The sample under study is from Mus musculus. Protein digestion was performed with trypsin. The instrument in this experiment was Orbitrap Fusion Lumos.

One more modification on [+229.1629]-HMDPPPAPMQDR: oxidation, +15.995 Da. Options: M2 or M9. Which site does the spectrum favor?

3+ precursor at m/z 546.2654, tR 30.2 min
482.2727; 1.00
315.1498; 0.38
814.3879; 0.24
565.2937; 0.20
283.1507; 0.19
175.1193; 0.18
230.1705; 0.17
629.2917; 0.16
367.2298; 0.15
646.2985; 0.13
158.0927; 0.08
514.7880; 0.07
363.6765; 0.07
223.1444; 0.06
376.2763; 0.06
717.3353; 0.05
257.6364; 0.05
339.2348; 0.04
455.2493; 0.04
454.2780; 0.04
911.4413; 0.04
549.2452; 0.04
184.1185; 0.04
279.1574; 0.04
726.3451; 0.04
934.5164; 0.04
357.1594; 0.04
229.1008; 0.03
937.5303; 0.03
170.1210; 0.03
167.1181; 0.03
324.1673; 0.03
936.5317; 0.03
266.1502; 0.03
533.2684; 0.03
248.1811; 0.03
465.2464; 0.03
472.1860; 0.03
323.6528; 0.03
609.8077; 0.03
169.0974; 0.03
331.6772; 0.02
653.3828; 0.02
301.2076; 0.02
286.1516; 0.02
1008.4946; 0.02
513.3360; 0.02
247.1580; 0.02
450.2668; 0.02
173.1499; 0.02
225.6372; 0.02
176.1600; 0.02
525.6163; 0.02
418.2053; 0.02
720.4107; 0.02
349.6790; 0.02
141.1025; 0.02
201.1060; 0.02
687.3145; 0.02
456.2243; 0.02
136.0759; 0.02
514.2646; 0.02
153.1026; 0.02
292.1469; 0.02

The peptide is [+229.1629]-HM[+15.9949]DPPPAPMQDR, with the modification on M2. Ion(s) b3^2 at 315.1498, b3 at 629.2917 and y7 at 814.3879: match for M2, no match for M9.

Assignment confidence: high, 99%
Explained peaks:
158.0927,y1-NH3
175.1193,y1
184.1185,b1^2
230.1705,whole tag
257.6364,b2^2
266.1502,PPA internal
315.1498,b3^2
323.6528,y5^2
339.2348,a1
357.1594,PMQ internal
363.6765,b4^2
367.2298,b1
418.2053,y3
450.2668,b2-CH4SO
456.2243,y8^2
472.1860,PMQD internal
514.2646,b2
549.2452,y4
565.2937,b3-CH4SO
629.2917,b3
646.2985,y5
717.3353,y6
726.3451,b4
814.3879,y7
911.4413,y8
1008.4946,y9